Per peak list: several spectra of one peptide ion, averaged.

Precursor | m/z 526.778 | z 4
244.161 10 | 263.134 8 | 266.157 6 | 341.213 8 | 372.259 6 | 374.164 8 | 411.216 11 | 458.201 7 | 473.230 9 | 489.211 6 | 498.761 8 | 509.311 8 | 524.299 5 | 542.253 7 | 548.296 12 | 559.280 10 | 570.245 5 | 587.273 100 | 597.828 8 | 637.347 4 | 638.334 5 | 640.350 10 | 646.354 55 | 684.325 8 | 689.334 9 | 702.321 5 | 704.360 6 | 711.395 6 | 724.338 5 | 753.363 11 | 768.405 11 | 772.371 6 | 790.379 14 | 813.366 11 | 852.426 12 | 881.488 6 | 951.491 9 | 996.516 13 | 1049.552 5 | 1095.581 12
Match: VPEFNPEPVVDIQMHKPK, 99%
PTMs: none
Formula: C96H150N24O27S
Share of listed intensity explained: 72%
Fragment ions: b5 (587.27) | y11^2 (646.35) | y8 (996.52) | y9 (1095.58) | y9^2 (548.30) | y6 (768.41) | b7 (813.37) | PVVD internal (411.22) | a5 (559.28) | y5 (640.35) | y2 (244.16) | b4 (473.23) | b6 (684.33) | PEF internal (374.16) | y4 (509.31) | y8^2 (498.76) | y10^2 (597.83) | y7 (881.49) | y3 (372.26) | HK internal (266.16) | b5-NH3 (570.25) | PVVDI internal (524.30) | y11-H2O^2 (637.35)

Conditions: The sample derives from Zea mays. The peptide ions were fragmented by CID.